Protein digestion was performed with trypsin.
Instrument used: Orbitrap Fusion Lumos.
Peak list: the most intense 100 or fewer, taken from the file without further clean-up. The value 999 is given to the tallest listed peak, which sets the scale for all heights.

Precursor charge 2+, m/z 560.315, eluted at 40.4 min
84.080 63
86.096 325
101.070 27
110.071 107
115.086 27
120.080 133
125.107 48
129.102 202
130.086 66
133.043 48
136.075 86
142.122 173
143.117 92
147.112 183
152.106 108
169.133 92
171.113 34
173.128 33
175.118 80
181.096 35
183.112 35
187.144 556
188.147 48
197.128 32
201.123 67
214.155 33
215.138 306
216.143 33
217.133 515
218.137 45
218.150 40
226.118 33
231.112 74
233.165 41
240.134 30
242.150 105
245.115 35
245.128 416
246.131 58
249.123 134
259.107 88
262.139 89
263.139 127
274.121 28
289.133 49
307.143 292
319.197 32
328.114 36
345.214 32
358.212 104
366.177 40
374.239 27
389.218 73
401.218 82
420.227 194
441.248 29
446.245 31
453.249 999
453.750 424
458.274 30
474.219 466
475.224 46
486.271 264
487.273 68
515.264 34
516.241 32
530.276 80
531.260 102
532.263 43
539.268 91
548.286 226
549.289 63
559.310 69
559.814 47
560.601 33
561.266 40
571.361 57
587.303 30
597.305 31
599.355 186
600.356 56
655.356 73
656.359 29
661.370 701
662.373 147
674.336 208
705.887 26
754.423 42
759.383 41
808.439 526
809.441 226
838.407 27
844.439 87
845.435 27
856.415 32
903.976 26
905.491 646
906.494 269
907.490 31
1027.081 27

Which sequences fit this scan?
LTPFIQIC(+57.02)K
Posterior probability: 99%
Other candidates: n/a

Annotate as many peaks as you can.
* 84.08 = imm(K-NH3)
* 86.10 = imm(L/I)
* 101.07 = imm(Q)
* 120.08 = imm(F)
* 129.10 = y1-H2O+
* 130.09 = y1-NH3+
* 133.04 = imm(C(cam))
* 147.11 = y1+
* 187.14 = a2+
* 188.15 = a2+ isotope
* 197.13 = b2-H2O+
* 214.16 = IQ-CO internal
* 215.14 = b2+
* 216.14 = b2+ isotope
* 217.13 = PF-CO internal
* 218.14 = PF-CO internal isotope
* 242.15 = IQ internal
* 245.13 = PF internal
* 246.13 = PF internal isotope
* 274.12 = IC(+57.02) internal
* 289.13 = y2-H2O+
* 307.14 = y2+
* 358.21 = PFI internal
* 389.22 = FIQ internal
* 420.23 = y3+
* 441.25 = b4-H2O+
* 453.25 = y7++
* 453.75 = y7++ isotope
* 486.27 = PFIQ internal
* 487.27 = PFIQ internal isotope
* 515.26 = IQIC(+57.02) internal
* 530.28 = y4-H2O+
* 531.26 = y4-NH3+
* 532.26 = y4-NH3+ isotope
* 548.29 = y4+
* 549.29 = y4+ isotope
* 599.36 = PFIQI internal
* 600.36 = PFIQI internal isotope
* 661.37 = y5+
* 662.37 = y5+ isotope
* 759.38 = PFIQIC(+57.02) internal
* 808.44 = y6+
* 809.44 = y6+ isotope
* 905.49 = y7+
* 906.49 = y7+ isotope
* 907.49 = y7+ 2nd isotope
Likely interfering peptide: EFGISIPDDK (2+, m/z 560.78): y2+ 262.14, y4+ 474.22, y5+ 587.30, y6+ 674.34, y8+ 844.44